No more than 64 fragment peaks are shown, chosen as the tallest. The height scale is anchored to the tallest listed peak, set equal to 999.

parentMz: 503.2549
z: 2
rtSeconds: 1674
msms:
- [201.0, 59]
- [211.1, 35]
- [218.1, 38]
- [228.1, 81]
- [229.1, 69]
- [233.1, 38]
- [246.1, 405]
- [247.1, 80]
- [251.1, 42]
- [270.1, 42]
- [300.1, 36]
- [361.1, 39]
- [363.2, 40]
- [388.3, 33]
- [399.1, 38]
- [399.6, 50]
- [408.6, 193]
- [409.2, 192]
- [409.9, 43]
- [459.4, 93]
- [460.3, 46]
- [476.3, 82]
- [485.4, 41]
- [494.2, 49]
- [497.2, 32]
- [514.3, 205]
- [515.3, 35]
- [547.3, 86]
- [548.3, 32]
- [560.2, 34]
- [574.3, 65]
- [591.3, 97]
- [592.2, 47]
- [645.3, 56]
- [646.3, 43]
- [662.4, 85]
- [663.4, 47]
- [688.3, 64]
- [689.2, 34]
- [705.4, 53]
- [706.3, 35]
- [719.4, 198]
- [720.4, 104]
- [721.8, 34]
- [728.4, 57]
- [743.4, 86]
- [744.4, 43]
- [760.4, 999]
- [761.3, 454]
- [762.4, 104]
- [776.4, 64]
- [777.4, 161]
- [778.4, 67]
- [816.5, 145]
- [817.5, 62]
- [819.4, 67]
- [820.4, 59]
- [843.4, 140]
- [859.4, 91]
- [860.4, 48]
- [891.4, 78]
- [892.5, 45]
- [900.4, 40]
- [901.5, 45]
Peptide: NMDAQSLVK
Match confidence: very likely, 90%
Competing matches: RLEDMDVK, long shot, 5%
The evidence is split between these peptides.
PTMs: none | Molecular formula: C41H72N12O15S | Monoisotopic mass: 1004.4961 Da | Precursor mass error: -0.8 ppm | Explained intensity: 41% | Bonds covered: 7 of 8 | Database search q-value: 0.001 | Precursor neutral mass: 1004.495 Da | Specificity: one end was not made by the enzyme | Residues whose order the peaks leave open: S6-L7
Assigned peaks for the first candidate: 760.4 y7, 761.3 y7 isotope, 246.1 y2, 859.4 b8, 743.4 y7-NH3 or b7-NH3, 228.1 b2-H2O, 891.4 y8, 574.3 y5, 645.3 y6, 860.4 b8 isotope, 892.5 y8 isotope, 361.1 b3, 218.1 a2, 560.2 b5

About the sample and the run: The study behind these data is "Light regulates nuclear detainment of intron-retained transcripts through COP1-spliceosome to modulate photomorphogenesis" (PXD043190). The sample derives from Arabidopsis thaliana. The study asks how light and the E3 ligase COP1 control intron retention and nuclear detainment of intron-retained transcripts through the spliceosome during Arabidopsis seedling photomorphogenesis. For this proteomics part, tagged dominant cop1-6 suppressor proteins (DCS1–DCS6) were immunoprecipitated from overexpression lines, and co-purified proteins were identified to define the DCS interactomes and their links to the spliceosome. Sample details: genotype: DCS6 overexpression (YFP tag); treatment: immunoprecipitation bait DCS6 (YFP tag). The digest was prepared with trypsin. Instrument = Orbitrap Fusion; fragmentation = HCD. Fragment masses are of low resolution, good to about 0.5 m/z.